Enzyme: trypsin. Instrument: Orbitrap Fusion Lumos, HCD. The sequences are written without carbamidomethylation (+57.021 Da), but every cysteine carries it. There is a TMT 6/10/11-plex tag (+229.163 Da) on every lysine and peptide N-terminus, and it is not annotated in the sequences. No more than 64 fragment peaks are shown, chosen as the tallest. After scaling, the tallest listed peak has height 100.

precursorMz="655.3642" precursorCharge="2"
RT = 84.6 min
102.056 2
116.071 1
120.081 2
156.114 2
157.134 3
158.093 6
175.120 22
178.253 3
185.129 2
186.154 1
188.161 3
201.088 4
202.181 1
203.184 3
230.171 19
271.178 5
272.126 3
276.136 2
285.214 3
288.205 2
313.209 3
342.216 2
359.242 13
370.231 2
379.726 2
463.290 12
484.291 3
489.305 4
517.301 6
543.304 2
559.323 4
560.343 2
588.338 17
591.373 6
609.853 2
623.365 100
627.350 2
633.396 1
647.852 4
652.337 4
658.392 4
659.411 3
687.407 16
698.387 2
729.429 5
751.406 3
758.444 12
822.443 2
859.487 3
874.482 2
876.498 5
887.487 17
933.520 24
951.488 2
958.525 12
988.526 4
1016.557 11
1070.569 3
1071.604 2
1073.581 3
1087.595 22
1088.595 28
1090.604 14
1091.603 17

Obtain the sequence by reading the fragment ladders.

The 2+ precursor ion, m/z 655.3642, has neutral mass 1308.714 Da.

y series (read from the C-terminus; start 19.018, water plus a proton):
y1 175.120: +156.102 = R
y2 288.205: +113.085 = L/I
y3 359.242: +71.037 = A
y5 559.323: +200.081 = a gap (could be A + E, in either order)
y6 658.392: +99.069 = V
y7 729.429: +71.037 = A
y8 876.498: +147.069 = F
y9 933.520: +57.022 = G
Interval from the last y ion to the full peptide (MH+): 376.20 = M(+15.99) with the terminal +229.16

b ladder (N-terminus first), start = proton (1.007):
b(n) 652.337: +651.330 = residues left unassigned
b(n) 751.406: +99.069 = V
b(n) 822.443: +71.037 = A
b(n) 951.488: +129.045 = E
Gap from the last b ion to MH+ - H2O: 340.22 = residues left unassigned

With a calculated mass of 1308.706 Da, M(ox)GFAVAEALR is the matched peptide. The masses do not tell L from I, so that choice is not read from the ladders.

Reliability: 99%
Labelled peaks:
mz,ion
623.37,precursor-CH4SO 2+
933.52,y9
175.12,y1
230.17,cleaved tag
887.49,b7-CH4SO
588.34,b4-CH4SO
687.41,b5-CH4SO
359.24,y3
958.53,b8-CH4SO
758.44,b6-CH4SO
517.30,b3-CH4SO
158.09,y1-NH3
271.18,y2-NH3
729.43,y7
876.50,y8
559.32,y5
652.34,b4
658.39,y6
751.41,b5
272.13,internal AEA
370.23,b2-CH4SO
342.22,y3-NH3
276.14,internal GFA
951.49,b7
120.08,Imm-F
822.44,b6
1071.60,b9-CH4SO
102.06,Imm-E
288.21,y2